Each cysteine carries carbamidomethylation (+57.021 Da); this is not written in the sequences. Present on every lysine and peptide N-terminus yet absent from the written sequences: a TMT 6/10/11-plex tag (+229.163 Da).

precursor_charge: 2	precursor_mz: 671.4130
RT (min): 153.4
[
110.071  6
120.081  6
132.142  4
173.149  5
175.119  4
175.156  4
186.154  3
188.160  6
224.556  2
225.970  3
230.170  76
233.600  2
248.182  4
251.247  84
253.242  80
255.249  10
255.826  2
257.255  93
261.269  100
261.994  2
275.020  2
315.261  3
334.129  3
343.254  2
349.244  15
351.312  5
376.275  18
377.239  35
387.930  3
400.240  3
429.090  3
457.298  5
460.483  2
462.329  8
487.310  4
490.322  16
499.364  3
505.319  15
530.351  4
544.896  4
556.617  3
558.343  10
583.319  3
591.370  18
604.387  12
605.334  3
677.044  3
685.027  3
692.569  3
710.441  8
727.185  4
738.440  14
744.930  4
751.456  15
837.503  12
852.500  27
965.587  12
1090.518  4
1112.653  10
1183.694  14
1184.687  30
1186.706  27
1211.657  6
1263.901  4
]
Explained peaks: y(1) +K 376.275, y(2) +E 505.319, y(3) +V 604.387, y(4) +F 751.456, y(5) +T 852.500, y(6) +I 965.587, b(1) +F 377.239, b(2) +I 490.322, b(3) +T 591.370, b(4) +F 738.440, b(5) +V 837.503, y(2)-18 487.310, a(1) 349.244, a(2) 462.329, a(4) 710.441, immonium F 120.081, intact tag 230.170
Plausible peptides:
  FITFVEK (0.99)
Modified residues: only the fixed ones
Elemental formula: C60[13C]8H106N10[15N]2O15
Calculated mass: 1340.8110 Da
Intensity explained: 35%
Backbone bonds with an ion: 6 of 6
Measured neutral mass: 1340.811 Da
Order taken from the database: none

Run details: The analysed material came from Mytilus galloprovincialis. Recorded for this sample: run type: fraction series; material: gills; mixed conditions: control, solvent control (acetone) and TDCPP 10 µg/L at 7 and 28 days; extract: high pH reversed-phase peptide fraction; fraction: fraction 7. Digestion protease: trypsin. Mass spectrometer: LTQ Orbitrap Elite.